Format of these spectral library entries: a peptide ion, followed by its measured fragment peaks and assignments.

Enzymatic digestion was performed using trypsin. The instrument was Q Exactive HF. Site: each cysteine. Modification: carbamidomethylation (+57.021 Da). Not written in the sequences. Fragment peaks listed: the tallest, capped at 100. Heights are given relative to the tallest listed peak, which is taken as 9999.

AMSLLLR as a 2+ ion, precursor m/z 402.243
173.128: 687 "int(SL-CO)"
175.089: 3099 "a2"
175.118: 1956 "y1"
185.164: 339
199.179: 188
201.123: 612 "int(SL)"
203.084: 998 "b2"
233.164: 708
271.175: 452 "y2-NH3"
288.202: 732 "y2"
314.205: 216 "int(SLL)"
435.268: 787
514.369: 1165 "y4"
534.336: 754
541.343: 1309
601.400: 9999 "y5"
611.385: 264
647.419: 362
732.444: 225 "y6"
Assignment confidence: 98%

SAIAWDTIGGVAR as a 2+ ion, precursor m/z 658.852
147.112: 1293
157.133: 1813 "int(AI-CO)"
159.076: 1200 "b2"
159.091: 1423 "Imm-W"
173.127: 541
175.118: 9116 "y1"
185.128: 1313 "int(AI)"
185.164: 1855
187.144: 517 "int(TI-CO)"
199.179: 543
201.123: 1873
215.138: 1791 "int(TI)"
243.133: 532
249.123: 1237
272.159: 6859 "b3"
305.160: 2935
343.195: 2408 "b4"
459.265: 3471 "y5"
572.349: 1244 "y6"
673.396: 4270 "y7"
788.422: 8990 "y8"
843.426: 617
974.503: 9999 "y9"
1022.529: 549
1045.539: 7215 "y10"
1076.559: 3023
Assignment confidence: 99%

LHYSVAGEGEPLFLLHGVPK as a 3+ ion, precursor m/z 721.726
143.117: 570
147.112: 2340 "y1"
157.133: 1154
159.090: 1364
173.128: 3159
175.118: 4392
183.148: 3471 "int(PL-CO)"
185.128: 594
185.164: 1194
187.070: 2439 "int(GE)"
199.179: 1515
201.122: 3013
211.143: 1430 "int(PL)"
215.138: 2052
234.122: 2093
243.133: 1204
244.164: 9206 "y2"
251.149: 9999 "b2"
414.212: 3190 "b3"
537.313: 1407 "y5"
560.845: 3139 "y10²⁺"
650.398: 588 "y6"
667.388: 552
671.346: 1851 "b6"
763.478: 611 "y7"
857.411: 595 "b8"
877.521: 3079
910.545: 2619 "y8"
914.428: 1229 "b9"
1043.470: 3070 "b10"
1120.684: 5819 "y10"
Assignment confidence: 99%

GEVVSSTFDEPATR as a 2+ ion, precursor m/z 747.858
147.112: 1097
175.118: 4488 "y1"
187.071: 4404 "b2"
201.122: 1220
244.165: 2141
272.171: 1048
286.139: 9398 "b3"
444.255: 3546 "y4"
488.287: 514
573.297: 2118 "y5"
684.401: 557
684.443: 560
688.324: 563 "y6"
738.856: 1178 "p-H2O²⁺"
835.389: 2183 "y7"
936.438: 1136 "y8"
1023.474: 4771 "y9"
1110.502: 9999 "y10"
1209.570: 1305 "y11"
Assignment confidence: 99%

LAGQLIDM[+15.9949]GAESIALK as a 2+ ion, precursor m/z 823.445
147.112: 1961 "y1"
157.133: 512 "a2"
175.118: 3753
185.127: 3007 "b2"
185.164: 3189
201.122: 627 "int(SI)"
213.158: 2992
215.138: 1218
244.092: 2095
257.124: 544 "int(AGQ)"
299.170: 1007 "int(GQL)"
327.201: 2507
331.232: 1178 "y3"
370.207: 3558 "b4"
438.269: 1046
483.290: 1224 "b5"
595.821: 518
666.344: 504
788.449: 1316 "y8"
986.513: 1844 "y10-CH4SO"
1050.508: 5742 "y10"
1099.603: 532
1163.594: 4645 "y11"
1190.636: 9999
1197.568: 532
1276.676: 1867 "y12"
Assignment confidence: 99%